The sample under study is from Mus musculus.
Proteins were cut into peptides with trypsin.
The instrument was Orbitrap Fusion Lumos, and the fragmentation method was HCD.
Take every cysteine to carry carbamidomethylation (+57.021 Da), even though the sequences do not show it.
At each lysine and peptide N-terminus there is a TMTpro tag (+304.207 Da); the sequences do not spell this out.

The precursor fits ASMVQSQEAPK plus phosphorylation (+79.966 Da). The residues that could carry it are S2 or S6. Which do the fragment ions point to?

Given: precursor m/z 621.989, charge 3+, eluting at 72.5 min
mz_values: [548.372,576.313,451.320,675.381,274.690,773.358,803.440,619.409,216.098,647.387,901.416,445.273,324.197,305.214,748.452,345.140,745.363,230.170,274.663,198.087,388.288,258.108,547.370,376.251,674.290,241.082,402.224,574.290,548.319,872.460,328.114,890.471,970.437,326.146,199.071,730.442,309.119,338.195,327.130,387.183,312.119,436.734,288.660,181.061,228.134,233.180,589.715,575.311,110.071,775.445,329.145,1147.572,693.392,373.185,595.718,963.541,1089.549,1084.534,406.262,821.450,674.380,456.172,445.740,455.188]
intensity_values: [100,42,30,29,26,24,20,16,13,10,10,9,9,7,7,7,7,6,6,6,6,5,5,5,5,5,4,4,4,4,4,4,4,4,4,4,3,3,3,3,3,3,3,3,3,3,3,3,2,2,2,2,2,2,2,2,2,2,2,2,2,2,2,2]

The modification is on S2: AS[+79.9663]MVQSQEAPK. Take b3+ at 674.290, b4+ at 773.358 and b5+ at 901.416: this evidence fits S2 and not S6.

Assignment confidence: almost certain, 99%
Peak identities:
| m/z | ion |
|---|---|
| 198.09 | int. QS-H2O |
| 216.10 | int. QS |
| 228.13 | int. VQ |
| 258.11 | int. QE |
| 274.69 | y2++ |
| 305.21 | tag ion |
| 327.13 | int. SQE-H2O |
| 329.15 | int. QEA |
| 345.14 | int. SQE |
| 376.25 | b1+ |
| 445.27 | b2-H3PO4+ |
| 451.32 | y1+ |
| 548.37 | y2+ |
| 576.31 | b3-H3PO4+ |
| 619.41 | y3+ |
| 674.29 | b3+ |
| 675.38 | b4-H3PO4+ |
| 730.44 | y4-H2O+ |
| 745.36 | a4+ |
| 748.45 | y4+ |
| 773.36 | b4+ |
| 803.44 | b5-H3PO4+ |
| 890.47 | b6-H3PO4+ |
| 901.42 | b5+ |
| 963.54 | y6+ |
| 970.44 | b6-H2O+ |
| 1147.57 | b8-H3PO4+ |